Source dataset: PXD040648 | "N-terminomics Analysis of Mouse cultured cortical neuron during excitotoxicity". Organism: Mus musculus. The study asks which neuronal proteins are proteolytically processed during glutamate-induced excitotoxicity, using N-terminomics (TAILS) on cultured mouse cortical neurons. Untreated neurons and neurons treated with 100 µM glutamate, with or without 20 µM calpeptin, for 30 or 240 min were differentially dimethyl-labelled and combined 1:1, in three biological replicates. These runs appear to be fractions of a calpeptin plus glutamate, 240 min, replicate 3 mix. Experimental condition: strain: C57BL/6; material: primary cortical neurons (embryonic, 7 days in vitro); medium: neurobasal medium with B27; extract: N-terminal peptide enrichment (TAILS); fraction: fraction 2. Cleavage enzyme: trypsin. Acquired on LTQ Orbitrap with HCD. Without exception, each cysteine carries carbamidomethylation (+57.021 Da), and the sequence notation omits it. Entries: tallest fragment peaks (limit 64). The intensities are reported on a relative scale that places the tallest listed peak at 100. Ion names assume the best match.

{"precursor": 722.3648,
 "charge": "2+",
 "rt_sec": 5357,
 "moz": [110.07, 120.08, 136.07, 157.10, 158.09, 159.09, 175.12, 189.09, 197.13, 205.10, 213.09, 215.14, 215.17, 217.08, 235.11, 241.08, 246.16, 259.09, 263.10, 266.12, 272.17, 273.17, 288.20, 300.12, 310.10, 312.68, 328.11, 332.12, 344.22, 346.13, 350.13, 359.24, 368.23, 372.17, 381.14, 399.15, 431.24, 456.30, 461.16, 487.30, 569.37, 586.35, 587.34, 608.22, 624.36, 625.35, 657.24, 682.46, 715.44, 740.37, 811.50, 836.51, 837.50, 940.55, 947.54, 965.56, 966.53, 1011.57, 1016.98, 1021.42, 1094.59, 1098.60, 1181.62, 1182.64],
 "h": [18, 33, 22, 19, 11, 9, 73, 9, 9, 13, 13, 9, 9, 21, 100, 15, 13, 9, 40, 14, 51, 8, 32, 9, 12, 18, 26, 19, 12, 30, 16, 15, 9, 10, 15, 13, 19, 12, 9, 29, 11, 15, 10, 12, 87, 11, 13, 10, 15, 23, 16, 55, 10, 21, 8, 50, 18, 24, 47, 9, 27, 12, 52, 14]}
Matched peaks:
a2+ 235.11
y5+ 624.36
y1+ 175.12
y7+ 836.51
y10+ 1181.62
y8+ 965.56
b2+ 263.10
imm F 120.08
int SEE 346.13
y4+ 487.30
y9+ 1094.59
int SEE-H2O 328.11
int SE 217.08
b3-H2O+ 332.12
imm H 110.07
b3+ 350.13
y3+ 359.24
int EE-H2O 241.08
int HQ 266.12
y2+ 246.16
b5+ 608.22
y1-NH3+ 158.09
int EEL 372.17
int EE 259.09
int SE-CO 189.09
b4-H2O+ 461.16
y8-H2O+ 947.54
Likeliest peptide: DFSEELVHQLAR
Reliability: 99%
Molecular formula: C63H98N18O21
Calculated mass: 1442.7154 Da
Precursor error: -0.2 ppm
Intensity explained: 57%
Bond coverage: 9 of 11
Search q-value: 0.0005
Protein match: Fasciculation and elongation protein zeta-1 (Fez1, Q8K0X8)
Protein positions: 245-256
Measured neutral mass: 1442.715 Da
Order not fixed by the main ion series: D1-F2, L6-V7